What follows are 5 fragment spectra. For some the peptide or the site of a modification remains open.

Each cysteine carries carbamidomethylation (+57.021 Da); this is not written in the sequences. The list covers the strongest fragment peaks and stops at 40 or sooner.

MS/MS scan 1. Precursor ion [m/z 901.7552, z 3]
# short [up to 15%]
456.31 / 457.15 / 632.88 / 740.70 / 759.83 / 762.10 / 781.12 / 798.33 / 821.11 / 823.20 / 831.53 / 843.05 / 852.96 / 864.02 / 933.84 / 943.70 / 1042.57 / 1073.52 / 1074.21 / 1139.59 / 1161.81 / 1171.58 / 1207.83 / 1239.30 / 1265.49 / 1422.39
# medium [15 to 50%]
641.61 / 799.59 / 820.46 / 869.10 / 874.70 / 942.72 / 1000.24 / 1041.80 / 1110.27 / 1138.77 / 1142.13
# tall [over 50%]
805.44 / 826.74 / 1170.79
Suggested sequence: LLHGHM(ox)DECLTVPSGEHGEEQRR [90%]
Peaks accounted for: 456.31 is y7++ | 641.61 is y11++ | 762.10 is y19+++ | 798.33 is y14++ | 820.46 is b7 | 826.74 is y21+++ | 864.02 is y22+++ | 869.10 is y15-H2O++ | 933.84 is y16-H2O++ or y16-NH3++ | 942.72 is y16++ | 1000.24 is y17++ | 1073.52 is y18++ | 1142.13 is y19++ | 1161.81 is y20-H2O++ or y20-NH3++ | 1170.79 is y20++ | 1239.30 is y21++ | 1265.49 is b22++

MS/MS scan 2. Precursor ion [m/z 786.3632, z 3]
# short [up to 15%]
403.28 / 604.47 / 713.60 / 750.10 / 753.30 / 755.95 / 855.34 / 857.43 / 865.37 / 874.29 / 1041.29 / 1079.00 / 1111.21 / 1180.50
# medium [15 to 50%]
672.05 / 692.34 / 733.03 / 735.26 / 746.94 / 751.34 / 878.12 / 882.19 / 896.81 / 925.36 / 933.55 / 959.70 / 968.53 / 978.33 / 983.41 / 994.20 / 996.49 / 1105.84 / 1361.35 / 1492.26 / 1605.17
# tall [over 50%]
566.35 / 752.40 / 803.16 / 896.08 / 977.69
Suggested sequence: VTITCSASSSVSYM(ox)NWYQQK with an M+1 precursor [90%]
Peaks accounted for: 403.28 is y3 | 566.35 is y4 | 752.40 is y5 | 753.30 is y5 13C | 803.16 is b15++ | 896.08 is b16++ | 968.53 is b17-H2O++ | 977.69 is b17++ | 996.49 is y7-NH3 | 1041.29 is b18++ | 1105.84 is b19++ | 1180.50 is b12

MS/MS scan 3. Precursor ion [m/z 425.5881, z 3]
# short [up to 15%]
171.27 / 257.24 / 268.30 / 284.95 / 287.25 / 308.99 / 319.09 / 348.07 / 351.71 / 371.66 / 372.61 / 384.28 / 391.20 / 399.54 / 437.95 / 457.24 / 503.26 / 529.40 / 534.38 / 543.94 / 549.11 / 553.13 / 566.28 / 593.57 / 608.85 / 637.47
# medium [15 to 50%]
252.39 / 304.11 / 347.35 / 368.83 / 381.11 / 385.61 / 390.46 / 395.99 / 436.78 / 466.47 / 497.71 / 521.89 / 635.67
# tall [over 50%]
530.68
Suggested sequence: QSKTVDIISRK [50%]
Peaks accounted for: 308.99 is y5++ | 466.47 is y8++ | 503.26 is y4 | 530.68 is y9++

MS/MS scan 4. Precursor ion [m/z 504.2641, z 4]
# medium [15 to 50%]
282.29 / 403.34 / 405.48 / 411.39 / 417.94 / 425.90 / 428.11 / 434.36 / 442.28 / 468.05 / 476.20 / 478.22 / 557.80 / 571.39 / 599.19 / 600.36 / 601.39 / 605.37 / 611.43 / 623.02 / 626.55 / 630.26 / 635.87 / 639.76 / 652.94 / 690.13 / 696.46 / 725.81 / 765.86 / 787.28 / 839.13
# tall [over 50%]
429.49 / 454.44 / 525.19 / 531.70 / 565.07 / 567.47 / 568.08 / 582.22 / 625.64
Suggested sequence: SNLHIAESTSGRGQCLKR [80%]
Peaks accounted for: 531.70 is y9++ | 567.47 is y15+++ | 571.39 is b16+++ | 582.22 is y10++ | 605.37 is y16+++ | 625.64 is y11++ | 690.13 is y12++ | 725.81 is y13++

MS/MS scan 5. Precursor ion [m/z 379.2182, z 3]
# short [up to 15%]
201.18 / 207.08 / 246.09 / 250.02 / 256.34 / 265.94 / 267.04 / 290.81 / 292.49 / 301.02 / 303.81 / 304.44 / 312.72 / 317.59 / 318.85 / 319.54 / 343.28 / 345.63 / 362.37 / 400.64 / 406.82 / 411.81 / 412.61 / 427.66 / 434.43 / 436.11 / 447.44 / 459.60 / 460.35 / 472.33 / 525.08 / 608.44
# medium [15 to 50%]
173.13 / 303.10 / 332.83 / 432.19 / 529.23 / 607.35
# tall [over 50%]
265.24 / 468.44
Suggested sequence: SLLSEM(ox)RRK [35%]
Peaks accounted for: 173.13 is a2 | 246.09 is y5+++ | 303.10 is y2 | 303.81 is y4++ | 411.81 is y6++ | 468.44 is y7++

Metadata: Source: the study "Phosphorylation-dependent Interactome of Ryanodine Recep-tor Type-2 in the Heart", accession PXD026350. Biological source: Mus musculus. The study maps proteins that bind the cardiac ryanodine receptor RyR2 in mouse ventricles and asks how phosphorylation at serine 2814 changes these interactions. Wild-type ventricular lysates were pulled down with anti-RyR2 antibody, IgG isotype control or beads only. Parallel anti-RyR2 pull-downs were done from wild-type, S2814A (non-phosphorylatable) and S2814D (phosphomimetic) knock-in mice. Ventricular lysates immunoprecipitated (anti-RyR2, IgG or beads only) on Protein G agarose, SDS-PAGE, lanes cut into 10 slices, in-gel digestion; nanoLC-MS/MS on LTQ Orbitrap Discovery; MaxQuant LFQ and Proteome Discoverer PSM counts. Experimental condition: material: heart ventricle lysate. Proteolysis: trypsin. MS/MS on LTQ Orbitrap Discovery, fragmentation by CID. Expect fragment mass errors of up to 0.5 m/z.